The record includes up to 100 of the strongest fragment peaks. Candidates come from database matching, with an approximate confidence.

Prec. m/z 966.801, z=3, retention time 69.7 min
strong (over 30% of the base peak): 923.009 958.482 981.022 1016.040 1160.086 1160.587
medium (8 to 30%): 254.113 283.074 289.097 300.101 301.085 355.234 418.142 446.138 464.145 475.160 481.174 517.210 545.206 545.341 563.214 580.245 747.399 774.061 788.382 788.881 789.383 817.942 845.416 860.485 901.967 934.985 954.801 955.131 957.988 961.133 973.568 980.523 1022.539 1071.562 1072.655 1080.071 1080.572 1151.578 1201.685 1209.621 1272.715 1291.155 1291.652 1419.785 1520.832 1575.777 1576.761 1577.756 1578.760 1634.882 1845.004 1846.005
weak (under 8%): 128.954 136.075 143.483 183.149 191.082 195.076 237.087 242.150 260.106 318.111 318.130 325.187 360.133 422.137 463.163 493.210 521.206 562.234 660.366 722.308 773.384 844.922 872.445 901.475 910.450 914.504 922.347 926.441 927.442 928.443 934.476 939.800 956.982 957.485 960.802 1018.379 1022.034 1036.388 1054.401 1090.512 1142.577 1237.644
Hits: {"(ac)-QM(ox)YVC(cam)QADPINTFAEVLISDLREK": "35%", "something else": "65%"}
Precursor neutral mass: 2897.381 Da
Marked peaks: y4 545.341, y5 660.366, y6 747.399, y7 860.485, y8 973.568, y10 1201.685, y11 1272.715, y12 1419.785, y13 1520.832, y14 1634.882, y14++ 817.942, y16 1845.004, y16++ 923.009, y17++ 980.523, y18++ 1016.040, y19++ 1080.071, y20++ 1160.086, y21++ 1209.621, y22++ 1291.155, b2 318.111, b3 481.174, b4 580.245, b8 1054.401, y16-NH3++ 914.504, y19-NH3++ 1071.562, y20-NH3++ 1151.578, b2-CH4SO 254.113, b2-H2O 300.101, b2-NH3 301.085, b3-H2O 463.163, b3-NH3 464.145, b4-H2O 562.234, b4-NH3 563.214, b7-NH3 922.347, b8-H2O 1036.388, p-H2O+++ 960.802, p-NH3+++ 961.133, int. VC(cam) 260.106, int. C(cam)Q 289.097, int. PIN 325.187, int. C(cam)QA 360.133, int. C(cam)QAD 475.160, Imm-Y 136.075, y17++ M+1 981.022, y19++ M+1 1080.572, y20++ M+1 1160.587, y22++ M+1 1291.652, y16 M+1 1846.005

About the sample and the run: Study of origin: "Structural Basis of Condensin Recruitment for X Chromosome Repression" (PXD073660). The biological material was derived from Caenorhabditis elegans. Recorded for this sample: treatment: BS3 cross-linking; dose: 0.5 mM BS3; extract: in-gel trypsin digest of cross-linked bands. The protease used was trypsin. The instrument in this experiment was Orbitrap Ascend.